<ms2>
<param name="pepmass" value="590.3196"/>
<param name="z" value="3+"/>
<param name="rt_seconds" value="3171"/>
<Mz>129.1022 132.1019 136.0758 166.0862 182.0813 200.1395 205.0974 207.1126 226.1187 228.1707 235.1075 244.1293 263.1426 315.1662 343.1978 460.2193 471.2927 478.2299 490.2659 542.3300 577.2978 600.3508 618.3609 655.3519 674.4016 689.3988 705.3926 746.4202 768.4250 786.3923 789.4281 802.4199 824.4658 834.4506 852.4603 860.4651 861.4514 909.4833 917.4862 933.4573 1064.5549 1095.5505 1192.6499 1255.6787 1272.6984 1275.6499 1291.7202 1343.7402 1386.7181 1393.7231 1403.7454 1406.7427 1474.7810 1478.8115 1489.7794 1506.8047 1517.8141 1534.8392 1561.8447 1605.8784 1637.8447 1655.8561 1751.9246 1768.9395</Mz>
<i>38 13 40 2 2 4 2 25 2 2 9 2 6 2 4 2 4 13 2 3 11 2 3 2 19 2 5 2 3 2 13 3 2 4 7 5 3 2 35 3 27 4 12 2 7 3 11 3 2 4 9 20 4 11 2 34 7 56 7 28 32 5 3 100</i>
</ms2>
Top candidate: YAKDVKFGADARALML (0.99)
Modifications: none | Calculated mass: 1767.9342 Da | Mass error: +1.6 ppm | Share of listed intensity explained: 83% | Bonds covered: 13 of 15 | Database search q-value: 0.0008 | From protein: 60 kDa heat shock protein, mitochondrial (HSPD1, P10809) | Protein's organism: Homo sapiens
Interpreted peaks:
132.1019  y1
263.1426  y2
674.4016  y6
789.4281  y7
860.4651  y8
917.4862  y9
1064.5549  y10
1192.6499  y11
1291.7202  y12
1406.7427  y13
1534.8392  y14
1605.8784  y15
235.1075  b2
478.2299  b4
577.2978  b5
705.3926  b6
852.4603  b7
909.4833  b8
1095.5505  b10
1393.7231  b13
1506.8047  b14
1637.8447  b15
1517.8141  y14-NH3
460.2193  b4-H2O
834.4506  b7-H2O
1489.7794  b14-NH3
207.1126  a2
824.4658  a7
1478.8115  a14
1768.9395  prec
200.1395  AK internal
205.0974  FG internal
228.1707  VK internal
244.1293  KD internal
315.1662  AKD internal
343.1978  KDV internal
471.2927  KDVK internal
490.2659  DVKF internal
136.0758  imm. Y

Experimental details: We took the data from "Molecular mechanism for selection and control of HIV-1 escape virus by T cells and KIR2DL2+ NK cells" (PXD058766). The study's record names Homo sapiens and Human immunodeficiency virus 1. The sample: strain: CD4.221-C*12:02; material: B lymphoblastoid cells; treatment: HIV-1 NL4-3 PolV472A infection; genotype: virus Pol V472A mutant; time: 3 days post infection; extract: HLA class I peptides (W6/32 immunoprecipitation); fraction: odd fraction pool. Was there a digestion step? No, the peptides were measured without protease treatment. Mass spectrometer used: Q Exactive HF.